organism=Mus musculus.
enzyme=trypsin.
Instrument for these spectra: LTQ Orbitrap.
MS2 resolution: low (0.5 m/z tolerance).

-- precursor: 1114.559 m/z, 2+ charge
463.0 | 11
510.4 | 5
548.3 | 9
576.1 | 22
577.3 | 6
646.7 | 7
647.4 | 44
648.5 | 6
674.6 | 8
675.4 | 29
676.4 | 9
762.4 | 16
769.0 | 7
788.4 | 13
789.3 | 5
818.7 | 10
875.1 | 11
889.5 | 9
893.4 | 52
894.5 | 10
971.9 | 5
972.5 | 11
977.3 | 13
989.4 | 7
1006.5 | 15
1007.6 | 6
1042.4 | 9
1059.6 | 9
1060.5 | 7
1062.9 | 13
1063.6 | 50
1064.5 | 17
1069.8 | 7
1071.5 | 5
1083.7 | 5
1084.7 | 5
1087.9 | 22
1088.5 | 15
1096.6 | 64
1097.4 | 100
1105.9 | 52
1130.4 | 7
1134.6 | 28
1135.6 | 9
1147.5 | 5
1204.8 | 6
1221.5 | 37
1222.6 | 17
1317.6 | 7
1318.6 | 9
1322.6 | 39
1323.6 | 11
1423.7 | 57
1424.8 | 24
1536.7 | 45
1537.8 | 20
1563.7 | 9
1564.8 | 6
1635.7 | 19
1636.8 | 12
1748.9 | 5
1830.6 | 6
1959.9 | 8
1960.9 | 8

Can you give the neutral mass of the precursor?
The value is 2227.103 Da, the product of (m/z − 1.00728) and 2.

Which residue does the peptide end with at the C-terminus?
It is arginine (R).

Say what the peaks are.
y4: 510.4
y5: 647.4
y6: 762.4
y7: 893.4
y8: 1006.5
y9: 1063.6
y10: 1134.6
y11: 1221.5
y12: 1322.6
y13: 1423.7
y14: 1536.7
y14++: 769.0
y15: 1635.7
y15++: 818.7
y16: 1748.9
y16++: 875.1
y18++: 977.3
b4-NH3: 463.0
b5-NH3: 576.1
b6-NH3: 675.4
b7-NH3: 788.4
b8-NH3: 889.5
b11-H2O: 1147.5
b12-H2O: 1204.8
b13-H2O: 1317.6
b13-NH3: 1318.6
b15-H2O: 1563.7
b18-NH3: 1959.9
precursor-H2O++: 1105.9
y5 isotope: 648.5
b6-NH3 isotope: 676.4
b7-NH3 isotope: 789.3
y7 isotope: 894.5
y9 isotope: 1064.5
y10 isotope: 1135.6
y12 isotope: 1323.6
y13 isotope: 1424.8
y14 isotope: 1537.8
y15 isotope: 1636.8
b18-NH3 isotope: 1960.9

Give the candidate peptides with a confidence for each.
QFGFIVLTTSAGIMDHEEAR(+6)
Certainty: firm

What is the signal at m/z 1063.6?
The peak at m/z 1063.6 is y9: the last 9 residues (GIMDHEEAR), charge 1+.

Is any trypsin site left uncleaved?
There are none.

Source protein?
Small ribosomal subunit protein uS8 (Rps15a, P62245), residues 98 to 117.

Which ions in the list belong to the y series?
y4, y5, y6, y7, y8, y9, y10, y11, y12, y13, y14, y15, y16 and y18.